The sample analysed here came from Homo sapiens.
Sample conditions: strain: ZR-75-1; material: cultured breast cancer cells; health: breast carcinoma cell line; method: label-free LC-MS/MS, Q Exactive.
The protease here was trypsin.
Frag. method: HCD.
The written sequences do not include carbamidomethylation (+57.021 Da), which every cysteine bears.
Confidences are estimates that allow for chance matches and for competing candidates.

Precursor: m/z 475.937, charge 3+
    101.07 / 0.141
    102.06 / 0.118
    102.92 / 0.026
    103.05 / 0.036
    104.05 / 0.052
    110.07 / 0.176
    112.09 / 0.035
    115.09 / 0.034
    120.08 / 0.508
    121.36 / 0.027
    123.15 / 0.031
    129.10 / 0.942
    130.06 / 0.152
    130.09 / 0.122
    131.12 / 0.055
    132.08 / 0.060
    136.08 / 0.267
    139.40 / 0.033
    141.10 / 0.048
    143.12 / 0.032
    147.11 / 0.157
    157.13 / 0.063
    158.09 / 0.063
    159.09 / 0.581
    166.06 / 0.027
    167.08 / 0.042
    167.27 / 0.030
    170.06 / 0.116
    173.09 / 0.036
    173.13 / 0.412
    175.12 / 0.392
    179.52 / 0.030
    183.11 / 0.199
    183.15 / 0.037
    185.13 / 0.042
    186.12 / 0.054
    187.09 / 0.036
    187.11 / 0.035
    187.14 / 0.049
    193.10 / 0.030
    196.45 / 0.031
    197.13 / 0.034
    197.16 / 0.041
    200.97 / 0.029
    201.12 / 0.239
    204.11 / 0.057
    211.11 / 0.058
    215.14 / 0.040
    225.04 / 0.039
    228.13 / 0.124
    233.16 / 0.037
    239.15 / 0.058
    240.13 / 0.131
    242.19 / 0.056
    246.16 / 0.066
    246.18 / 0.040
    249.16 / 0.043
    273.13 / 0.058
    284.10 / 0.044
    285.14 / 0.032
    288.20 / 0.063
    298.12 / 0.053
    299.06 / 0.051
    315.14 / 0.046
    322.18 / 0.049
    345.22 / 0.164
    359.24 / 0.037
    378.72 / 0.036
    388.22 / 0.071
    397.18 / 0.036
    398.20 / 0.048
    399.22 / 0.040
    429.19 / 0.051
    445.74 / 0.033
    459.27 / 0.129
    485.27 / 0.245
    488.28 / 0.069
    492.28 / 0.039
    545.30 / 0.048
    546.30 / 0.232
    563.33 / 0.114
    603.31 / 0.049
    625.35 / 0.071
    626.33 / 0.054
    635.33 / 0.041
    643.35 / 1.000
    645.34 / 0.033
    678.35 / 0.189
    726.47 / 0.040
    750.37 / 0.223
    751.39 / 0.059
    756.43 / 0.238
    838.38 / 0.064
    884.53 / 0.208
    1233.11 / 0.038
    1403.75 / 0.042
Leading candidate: LNWQKLPSNVAR
Reliability: 0.99
Modified residues: none
Elemental formula: C64H104N20O17
Backbone bonds with an ion: 9 of 11
Species: Homo sapiens
Observed mass: 1424.789 Da
Residues whose order the peaks leave open: L1-N2, W3-Q4
Matched peaks:
| m/z | ion |
|---|---|
| 101.07 | immonium Q |
| 112.09 | immonium R-NH3 |
| 158.09 | y1-NH3 |
| 159.09 | immonium W |
| 175.12 | y1 |
| 211.11 | b2-NH3 |
| 228.13 | b2 |
| 246.16 | y2 |
| 322.18 | y6 2+ |
| 345.22 | y3 |
| 378.72 | y7 2+ |
| 397.18 | b3-NH3 |
| 398.20 | int. PSNV |
| 459.27 | y4 |
| 546.30 | y5 |
| 625.35 | y6-H2O |
| 626.33 | y6-NH3 |
| 643.35 | y6 |
| 756.43 | y7 |
| 884.53 | y8 |